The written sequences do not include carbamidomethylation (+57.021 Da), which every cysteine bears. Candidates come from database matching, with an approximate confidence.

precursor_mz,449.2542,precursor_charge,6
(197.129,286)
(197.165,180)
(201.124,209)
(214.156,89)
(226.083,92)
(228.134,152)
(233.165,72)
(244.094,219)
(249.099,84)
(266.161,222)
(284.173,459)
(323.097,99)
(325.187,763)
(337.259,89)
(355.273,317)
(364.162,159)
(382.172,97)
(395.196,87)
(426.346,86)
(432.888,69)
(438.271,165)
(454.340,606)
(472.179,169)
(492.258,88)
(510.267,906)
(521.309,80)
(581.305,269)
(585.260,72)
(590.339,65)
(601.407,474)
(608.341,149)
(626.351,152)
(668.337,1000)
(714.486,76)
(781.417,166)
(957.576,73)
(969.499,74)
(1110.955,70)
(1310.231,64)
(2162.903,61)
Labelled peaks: 668.337 is y6, 510.267 is y4, 325.187 is int(PVQ), 454.340 is b4, 601.407 is b5, 284.173 is y2, 355.273 is b3, 197.129 is int(VP), 581.305 is y5, 266.161 is y2-H2O, 244.094 is int(NE), 201.124 is int(SI), 472.179 is int(NENN), 781.417 is y7, 438.271 is int(PVQL), 364.162 is int(PEH), 228.134 is int(LN), 626.351 is int(PVQLTS), 226.083 is int(NE-H2O), 337.259 is b3-H2O, 492.258 is y4-H2O, 426.346 is a4, 714.486 is b6, 969.499 is y9, 957.576 is b8
Putative IDs:
1) KLIVFLNENNVPVQLTSISAPEHK, probability 0.90
Modified residues: none
Molecular formula: C122H200N32O36
Calculated mass: 2689.4803 Da
Precursor mass error: +0.5 ppm
Matched intensity: 84%
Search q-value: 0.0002
From protein: Bacterial non-heme ferritin (ftnA, P52093)
Location: 56-79
Precursor neutral mass: 2689.482 Da

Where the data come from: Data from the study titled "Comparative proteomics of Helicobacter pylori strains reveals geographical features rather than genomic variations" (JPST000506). Recorded for this sample: organism: Helicobacter pylori. The proteins were cleaved with trypsin.